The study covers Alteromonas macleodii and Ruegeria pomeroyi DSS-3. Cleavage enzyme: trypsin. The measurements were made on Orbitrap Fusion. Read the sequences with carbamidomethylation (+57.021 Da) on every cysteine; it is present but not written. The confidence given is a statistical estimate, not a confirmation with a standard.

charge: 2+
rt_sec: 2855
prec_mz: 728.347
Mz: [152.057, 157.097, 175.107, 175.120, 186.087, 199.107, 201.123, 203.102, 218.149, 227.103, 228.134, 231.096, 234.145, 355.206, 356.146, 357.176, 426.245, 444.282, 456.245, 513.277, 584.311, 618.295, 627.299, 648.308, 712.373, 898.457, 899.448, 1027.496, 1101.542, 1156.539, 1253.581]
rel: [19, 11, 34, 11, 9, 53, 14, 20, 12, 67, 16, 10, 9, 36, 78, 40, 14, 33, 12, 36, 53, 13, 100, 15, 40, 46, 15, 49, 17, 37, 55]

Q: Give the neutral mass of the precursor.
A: Mass (neutral) 1454.679 Da, computed as (m/z − 1.00728) × 2.

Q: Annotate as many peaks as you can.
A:
| m/z | ion |
|---|---|
| 218.149 | y2 |
| 355.206 | y3 |
| 426.245 | y4 |
| 513.277 | y5 |
| 584.311 | y6 |
| 712.373 | y7 |
| 898.457 | y8 |
| 1027.496 | y9 |
| 1156.539 | y10 |
| 1253.581 | y11 |
| 627.299 | y11++ |
| 203.102 | b2 |
| 201.123 | y2-NH3 |
| 618.295 | y11-H2O++ |
| 175.107 | a2 |
| 199.107 | int(TP) |
| 227.103 | int(PE) |
| 356.146 | int(PEE) |

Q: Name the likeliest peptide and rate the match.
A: TTPEEWQASAHAK (confidence 99%)